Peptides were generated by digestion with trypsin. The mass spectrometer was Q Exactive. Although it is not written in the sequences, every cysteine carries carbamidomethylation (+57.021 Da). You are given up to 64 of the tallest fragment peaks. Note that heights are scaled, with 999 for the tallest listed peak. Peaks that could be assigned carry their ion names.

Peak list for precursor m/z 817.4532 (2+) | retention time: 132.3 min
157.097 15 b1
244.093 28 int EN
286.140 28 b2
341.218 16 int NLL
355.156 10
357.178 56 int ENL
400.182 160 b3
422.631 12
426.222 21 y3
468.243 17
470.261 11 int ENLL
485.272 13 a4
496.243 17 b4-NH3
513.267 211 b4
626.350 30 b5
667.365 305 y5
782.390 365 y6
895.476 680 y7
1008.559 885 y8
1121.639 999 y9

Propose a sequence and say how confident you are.
[+43.0058]-LENLLLLDLQHNR [good]

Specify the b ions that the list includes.
b1, b2, b3, b4 and b5.